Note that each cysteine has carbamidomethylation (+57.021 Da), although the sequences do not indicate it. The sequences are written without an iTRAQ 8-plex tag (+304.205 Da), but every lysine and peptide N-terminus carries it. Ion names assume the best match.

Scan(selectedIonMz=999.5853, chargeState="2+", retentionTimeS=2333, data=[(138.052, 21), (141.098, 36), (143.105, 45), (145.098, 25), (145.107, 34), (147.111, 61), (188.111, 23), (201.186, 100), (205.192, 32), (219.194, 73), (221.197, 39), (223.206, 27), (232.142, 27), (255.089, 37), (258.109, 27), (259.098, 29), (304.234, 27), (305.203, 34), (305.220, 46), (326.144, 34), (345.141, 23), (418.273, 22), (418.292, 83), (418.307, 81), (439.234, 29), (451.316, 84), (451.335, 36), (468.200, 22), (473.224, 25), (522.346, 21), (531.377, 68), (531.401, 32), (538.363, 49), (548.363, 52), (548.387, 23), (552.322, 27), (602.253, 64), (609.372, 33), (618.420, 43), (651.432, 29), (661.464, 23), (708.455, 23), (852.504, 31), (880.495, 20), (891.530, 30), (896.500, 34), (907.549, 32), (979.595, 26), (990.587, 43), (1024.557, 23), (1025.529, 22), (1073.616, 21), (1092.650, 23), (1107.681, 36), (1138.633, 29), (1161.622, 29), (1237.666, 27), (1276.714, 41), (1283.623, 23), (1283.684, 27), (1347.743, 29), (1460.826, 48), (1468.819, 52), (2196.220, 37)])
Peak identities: 418.29 b1 | 451.32 y1 | 531.38 b2 | 618.42 b3 | 651.43 y3 | 907.55 y6 | 990.59 precursor-18^2+ | 1073.62 b8-18 | 1107.68 y8 | 1276.71 b10 | 1347.74 b11 | 1460.83 b12
ID: LLSGSESLANALSK (99%)
Modified residues: only the fixed ones
Formula: C73[13C]14H152N22[15N]2O28
Calculated monoisotopic mass: 1997.1618 Da
Mass error: -2.9 ppm
Backbone bonds with an ion: 9 of 13
Measured neutral mass: 1997.156 Da

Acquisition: The sample comes from Arachis hypogaea. Experimental condition: run type: fraction series; material: shell; extract: high-pH reversed-phase peptide fraction; itraq channels: mixed treatment conditions. Digestion protease: trypsin. Source instrument: TripleTOF 5600.